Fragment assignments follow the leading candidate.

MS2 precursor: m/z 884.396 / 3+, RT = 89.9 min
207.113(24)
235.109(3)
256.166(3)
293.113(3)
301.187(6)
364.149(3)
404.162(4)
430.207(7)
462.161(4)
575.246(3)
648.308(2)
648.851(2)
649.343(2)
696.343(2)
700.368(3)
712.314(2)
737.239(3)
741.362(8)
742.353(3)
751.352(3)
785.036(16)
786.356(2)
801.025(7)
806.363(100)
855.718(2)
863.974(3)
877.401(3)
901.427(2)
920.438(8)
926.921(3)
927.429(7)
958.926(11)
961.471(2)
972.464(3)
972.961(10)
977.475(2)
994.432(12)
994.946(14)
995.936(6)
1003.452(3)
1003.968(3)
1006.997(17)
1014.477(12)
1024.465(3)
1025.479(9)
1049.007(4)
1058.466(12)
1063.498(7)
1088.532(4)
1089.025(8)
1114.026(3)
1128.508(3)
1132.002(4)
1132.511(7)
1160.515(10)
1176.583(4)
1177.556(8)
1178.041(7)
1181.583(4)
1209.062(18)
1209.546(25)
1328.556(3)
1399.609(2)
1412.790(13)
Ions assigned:
ion	m/z
y15(2+)	958.926
y16(2+)	994.432
y17(2+)	1058.466
y18(2+)	1132.002
y19(2+)	1160.515
y20(2+)	1209.062
y20(3+)	806.363
b2	235.109
y9-H2O	1176.583
y9-NH3	1177.556
y15-CH4SO(2+)	926.921
y19-CH4SO(2+)	1128.508
a2	207.113
int(PGFQ)	430.207
int(PGFQAF)	648.308
y18(2+) iso1	1132.511
Leading candidate: SFPGFQAFC(cam)ETQGDRLLQC(cam)M(ox)SR [probable, 90%]
PTMs: carbamidomethylation on C9, carbamidomethylation on C19 and oxidation on M20 | Formula: C112H171N33O36S3 | Calculated mass: 2650.1727 Da | Intensity explained: 46%

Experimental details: Organism of origin: Homo sapiens. Sample conditions: strain: U2OS; treatment: untreated; time: 0 h; extract: His10-SUMO-2 conjugate purification (denaturing). Peptides were generated by digestion with trypsin. Acquired with HCD fragmentation.